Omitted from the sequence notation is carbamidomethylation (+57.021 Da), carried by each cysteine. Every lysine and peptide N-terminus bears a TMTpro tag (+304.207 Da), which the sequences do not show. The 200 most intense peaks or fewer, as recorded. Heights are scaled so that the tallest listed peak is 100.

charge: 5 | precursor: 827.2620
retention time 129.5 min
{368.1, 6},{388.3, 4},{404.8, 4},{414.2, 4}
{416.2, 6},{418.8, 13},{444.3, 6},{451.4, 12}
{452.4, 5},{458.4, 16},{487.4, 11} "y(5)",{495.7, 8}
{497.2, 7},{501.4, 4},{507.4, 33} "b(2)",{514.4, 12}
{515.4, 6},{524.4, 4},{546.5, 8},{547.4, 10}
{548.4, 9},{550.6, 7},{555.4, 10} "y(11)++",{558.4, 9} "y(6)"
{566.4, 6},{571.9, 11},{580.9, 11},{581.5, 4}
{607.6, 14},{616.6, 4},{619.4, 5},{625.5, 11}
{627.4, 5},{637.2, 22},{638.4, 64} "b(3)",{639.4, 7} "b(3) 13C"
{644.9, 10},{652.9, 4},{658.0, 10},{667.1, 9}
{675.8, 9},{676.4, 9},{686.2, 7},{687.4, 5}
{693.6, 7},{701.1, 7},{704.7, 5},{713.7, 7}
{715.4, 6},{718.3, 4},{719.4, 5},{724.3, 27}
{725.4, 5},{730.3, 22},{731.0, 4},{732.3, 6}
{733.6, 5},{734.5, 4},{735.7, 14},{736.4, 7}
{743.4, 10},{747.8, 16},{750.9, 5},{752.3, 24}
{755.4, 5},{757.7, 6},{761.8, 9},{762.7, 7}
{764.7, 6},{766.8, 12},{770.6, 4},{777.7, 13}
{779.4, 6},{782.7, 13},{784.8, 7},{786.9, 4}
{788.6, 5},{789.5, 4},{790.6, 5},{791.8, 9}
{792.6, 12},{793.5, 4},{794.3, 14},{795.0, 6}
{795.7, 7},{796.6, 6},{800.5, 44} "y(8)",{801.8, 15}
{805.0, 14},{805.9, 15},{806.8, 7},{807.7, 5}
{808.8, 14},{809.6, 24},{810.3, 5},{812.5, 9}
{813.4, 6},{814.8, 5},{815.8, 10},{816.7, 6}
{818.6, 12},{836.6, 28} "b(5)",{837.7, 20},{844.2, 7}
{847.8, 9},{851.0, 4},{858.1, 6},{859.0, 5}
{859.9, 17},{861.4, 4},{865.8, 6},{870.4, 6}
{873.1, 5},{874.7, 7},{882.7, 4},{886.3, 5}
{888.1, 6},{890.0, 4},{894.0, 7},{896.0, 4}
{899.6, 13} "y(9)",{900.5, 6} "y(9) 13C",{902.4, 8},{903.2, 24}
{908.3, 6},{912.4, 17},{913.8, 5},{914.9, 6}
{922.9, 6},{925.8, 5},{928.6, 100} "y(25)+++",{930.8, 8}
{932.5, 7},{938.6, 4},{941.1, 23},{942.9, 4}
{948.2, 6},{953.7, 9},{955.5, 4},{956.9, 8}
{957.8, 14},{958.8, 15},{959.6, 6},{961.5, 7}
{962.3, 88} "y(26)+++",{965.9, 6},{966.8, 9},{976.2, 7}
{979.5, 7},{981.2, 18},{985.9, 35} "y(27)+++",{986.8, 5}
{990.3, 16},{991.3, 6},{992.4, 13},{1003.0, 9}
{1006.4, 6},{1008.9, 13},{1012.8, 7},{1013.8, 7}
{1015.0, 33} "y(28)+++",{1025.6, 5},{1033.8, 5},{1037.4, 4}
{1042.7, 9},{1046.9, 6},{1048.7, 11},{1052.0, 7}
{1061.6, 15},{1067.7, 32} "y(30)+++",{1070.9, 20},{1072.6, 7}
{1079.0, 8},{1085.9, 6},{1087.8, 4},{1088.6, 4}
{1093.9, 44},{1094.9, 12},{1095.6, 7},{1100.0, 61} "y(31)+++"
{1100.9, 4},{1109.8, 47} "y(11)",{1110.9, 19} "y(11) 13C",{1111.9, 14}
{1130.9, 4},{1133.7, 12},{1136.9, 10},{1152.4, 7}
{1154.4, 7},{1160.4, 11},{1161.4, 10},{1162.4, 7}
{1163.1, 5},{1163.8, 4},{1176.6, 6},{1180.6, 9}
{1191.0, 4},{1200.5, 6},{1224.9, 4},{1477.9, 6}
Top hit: SDMPTPGTSATPGLRPGLGKPPAIDPLVNQAAAGLR
Estimated probability: 0.99
Modified residues: only the fixed ones
Chemical formula: C169[13C]14H305N47[15N]4O54S
Monoisotopic mass: 4131.2760 Da
Explained intensity: 29%
Protein match: Transducin-like enhancer protein 1 (TLE1, Q04724)
Protein's organism: Homo sapiens
Observed mass: 4131.274 Da

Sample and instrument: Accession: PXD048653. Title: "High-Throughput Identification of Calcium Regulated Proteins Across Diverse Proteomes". This sample is of Homo sapiens origin. Sample details: strain: HEK293T; material: cell lysate, soluble fraction after heating; treatment: thermal gradient 42-62 °C (PISA). Proteins were subjected to digestion with trypsin. Instrument: Orbitrap Eclipse (fragmentation by CID). Low-resolution MS/MS; allow 0.5 m/z on fragment masses.